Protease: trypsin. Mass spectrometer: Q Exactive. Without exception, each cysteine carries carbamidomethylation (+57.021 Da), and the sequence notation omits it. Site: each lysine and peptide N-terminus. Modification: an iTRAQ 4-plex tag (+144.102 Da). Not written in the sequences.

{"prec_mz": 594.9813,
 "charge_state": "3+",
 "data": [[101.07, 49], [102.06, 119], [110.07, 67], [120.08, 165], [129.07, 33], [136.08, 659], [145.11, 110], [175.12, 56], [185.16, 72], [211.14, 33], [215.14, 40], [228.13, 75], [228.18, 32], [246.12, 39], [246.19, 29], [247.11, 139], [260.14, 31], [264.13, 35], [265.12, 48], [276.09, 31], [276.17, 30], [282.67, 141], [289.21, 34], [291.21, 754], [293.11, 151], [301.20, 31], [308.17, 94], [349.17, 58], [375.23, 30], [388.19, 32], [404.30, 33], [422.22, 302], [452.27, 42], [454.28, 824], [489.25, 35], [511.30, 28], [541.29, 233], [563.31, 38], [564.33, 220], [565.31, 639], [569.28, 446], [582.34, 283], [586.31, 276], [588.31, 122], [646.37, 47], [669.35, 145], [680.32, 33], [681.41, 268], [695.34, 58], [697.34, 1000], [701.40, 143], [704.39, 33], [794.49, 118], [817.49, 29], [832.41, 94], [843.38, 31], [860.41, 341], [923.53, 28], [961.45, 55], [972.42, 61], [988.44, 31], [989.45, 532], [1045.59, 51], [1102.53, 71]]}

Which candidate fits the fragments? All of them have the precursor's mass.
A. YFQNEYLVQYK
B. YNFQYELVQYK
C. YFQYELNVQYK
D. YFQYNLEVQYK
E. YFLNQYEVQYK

B - YNFQYELVQYK. Match counts for b and y ions: 9 for A, 13 for B, 6 for C, 8 for D and 6 for E.

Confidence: 99%
Fragment assignments:
101.07	Q immonium
102.06	E immonium
120.08	F immonium
136.08	Y immonium
145.11	tag ion
228.13	internal VQ
265.12	internal YE-CO
291.21	y1
293.11	internal YE
308.17	b1
422.22	b2
454.28	y2
541.29	a3
564.33	y3-H2O
565.31	y3-NH3
569.28	b3
582.34	y3
669.35	a4
680.32	b4-NH3
681.41	y4
697.34	b4
794.49	y5
832.41	a5
843.38	b5-NH3
860.41	b5
923.53	y6
961.45	a6
972.42	b6-NH3
989.45	b6
1102.53	b7